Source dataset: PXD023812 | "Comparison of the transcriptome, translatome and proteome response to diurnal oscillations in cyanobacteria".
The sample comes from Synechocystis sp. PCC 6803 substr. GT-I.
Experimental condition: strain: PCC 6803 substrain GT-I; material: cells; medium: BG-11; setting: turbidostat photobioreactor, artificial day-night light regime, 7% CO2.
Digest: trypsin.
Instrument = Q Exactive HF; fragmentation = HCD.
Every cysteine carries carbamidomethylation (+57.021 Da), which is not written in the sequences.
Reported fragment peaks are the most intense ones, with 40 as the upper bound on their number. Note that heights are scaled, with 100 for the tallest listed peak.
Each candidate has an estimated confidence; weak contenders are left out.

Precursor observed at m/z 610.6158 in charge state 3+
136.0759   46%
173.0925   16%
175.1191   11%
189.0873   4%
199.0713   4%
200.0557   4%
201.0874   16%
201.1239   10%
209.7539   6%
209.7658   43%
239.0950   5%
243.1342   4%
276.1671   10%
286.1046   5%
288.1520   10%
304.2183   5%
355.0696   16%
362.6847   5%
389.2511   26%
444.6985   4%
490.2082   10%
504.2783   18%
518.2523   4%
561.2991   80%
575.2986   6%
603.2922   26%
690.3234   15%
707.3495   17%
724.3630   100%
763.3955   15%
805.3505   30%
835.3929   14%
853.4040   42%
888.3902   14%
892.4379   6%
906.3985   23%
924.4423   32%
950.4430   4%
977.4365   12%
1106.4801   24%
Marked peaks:
136.0759 Y immonium
173.0925 internal TA
175.1191 y1
201.0874 internal AE
201.1239 internal SI
276.1671 y2
288.1520 b2
362.6847 y6++
389.2511 y3
444.6985 b8-H2O++
490.2082 b4
504.2783 y4
561.2991 y5
575.2986 a5
603.2922 b5
690.3234 b6
724.3630 y6
805.3505 b7
835.3929 y7-H2O
853.4040 y7
888.3902 b8-H2O
906.3985 b8
924.4423 y8
977.4365 b9
1106.4801 b10
Possible identities:
  MRDSISN(deam)TAEYGDLTR (99%)
Formula: C74H120N22O30S | Theoretical neutral mass: 1828.8261 Da | Explained intensity: 81% | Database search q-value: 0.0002 | Protein: Ketol-acid reductoisomerase (NADP(+)) (ilvC, P29107) | Stretches of unproven order: M1-R2, D3-S4